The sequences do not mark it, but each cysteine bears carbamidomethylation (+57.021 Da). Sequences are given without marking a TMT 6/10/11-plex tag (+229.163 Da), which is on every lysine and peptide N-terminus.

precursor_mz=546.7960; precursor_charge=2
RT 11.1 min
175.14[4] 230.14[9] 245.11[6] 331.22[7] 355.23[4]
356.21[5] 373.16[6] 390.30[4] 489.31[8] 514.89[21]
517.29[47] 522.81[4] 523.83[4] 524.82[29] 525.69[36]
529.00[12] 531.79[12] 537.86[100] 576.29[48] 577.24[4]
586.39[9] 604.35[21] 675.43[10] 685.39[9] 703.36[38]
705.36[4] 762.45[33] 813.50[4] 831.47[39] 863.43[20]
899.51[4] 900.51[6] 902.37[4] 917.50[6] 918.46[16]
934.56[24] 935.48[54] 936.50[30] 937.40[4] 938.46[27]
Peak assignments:
175.14,y1
331.22,b1
373.16,y3-NH3
390.30,y3
517.29,b3
537.86,parent-H2O 2+
576.29,y5
577.24,y5 13C
586.39,b4-H2O
604.35,b4
675.43,a5
685.39,b5-H2O
703.36,b5
705.36,y6
762.45,y7
813.50,b6-H2O
831.47,b6
900.51,b7-H2O
918.46,b7
Interpretation: TGESVQSR
Estimated confidence: high, 99%
Error: +0.1 ppm
Intensity explained: 56%
Bonds covered: 7 of 7
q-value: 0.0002
Taxon: Homo sapiens
Measured neutral mass: 1091.577 Da
Residues the ladder does not order: none

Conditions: The sample comes from Homo sapiens. The sample: fraction: 5. The sample was digested using trypsin. The fragmentation method was CID, and the measurements were made on Orbitrap Fusion Lumos. Low-resolution MS/MS; allow 0.5 m/z on fragment masses.